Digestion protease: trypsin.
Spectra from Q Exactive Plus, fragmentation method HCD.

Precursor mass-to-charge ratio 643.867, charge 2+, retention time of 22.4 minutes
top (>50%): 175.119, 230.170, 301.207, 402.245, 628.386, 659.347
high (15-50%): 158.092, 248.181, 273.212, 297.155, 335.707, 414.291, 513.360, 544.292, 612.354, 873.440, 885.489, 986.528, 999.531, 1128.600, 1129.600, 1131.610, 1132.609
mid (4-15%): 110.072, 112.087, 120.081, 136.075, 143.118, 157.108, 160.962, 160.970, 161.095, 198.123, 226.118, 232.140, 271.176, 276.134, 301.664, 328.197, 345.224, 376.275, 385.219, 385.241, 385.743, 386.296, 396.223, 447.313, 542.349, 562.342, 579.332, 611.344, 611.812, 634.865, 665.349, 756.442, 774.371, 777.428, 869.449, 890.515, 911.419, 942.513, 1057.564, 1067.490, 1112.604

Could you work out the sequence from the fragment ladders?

Converting the precursor at m/z 643.867 (2+) to neutral mass gives 1285.719 Da.

y ions read from the C-terminal end; the starting point is water plus a proton (19.018):
y1 175.119: +156.101 = R
y3 345.224: +170.105 = possibly A + V, or G + L/I (order not shown)
y4 402.245: +57.021 = G
y6 659.347: +257.102 = possibly A + W, or C(+57.02) + P, or E + Q (order not shown)
y7 774.371: +115.024 = D
y8 873.440: +99.069 = V
y9 986.528: +113.088 = L/I
From the final y ion to the whole peptide (MH+): 300.20 = A with the terminal +229.16

Here is the b series, read from the N-terminus and starting from a proton (1.007):
b1 301.207: +300.200 = A with the terminal +229.16
b2 414.291: +113.084 = L/I
b3 513.360: +99.069 = V
b4 628.386: +115.026 = D
b5 756.442: +128.056 = Q
b6 885.489: +129.047 = E
b7 942.513: +57.024 = G
b8 999.531: +57.018 = G
b9 1112.604: +113.073 = L/I
Gap between the last b ion and the whole peptide (MH+, less water): 156.11 = R

The match is the peptide [TMT6plex]-AIVDQEGGIR. Its calculated mass is 1285.719 Da. The steps do not tell L from I, so the letters chosen there are not shown by the ladders.

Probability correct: 99%
Assigned peaks: 112.09 R-NH3 immonium, 157.11 y1-H2O, 158.09 y1-NH3, 175.12 y1, 230.17 cleaved tag, 271.18 y2-NH3, 273.21 a1, 301.21 b1, 328.20 y3-NH3, 345.22 y3, 385.22 y4-NH3, 386.30 a2, 402.25 y4, 414.29 b2, 513.36 b3, 628.39 b4, 634.87 precursor-H2O^2+, 659.35 y6, 756.44 b5, 774.37 y7, 873.44 y8, 885.49 b6, 942.51 b7, 986.53 y9, 999.53 b8, 1112.60 b9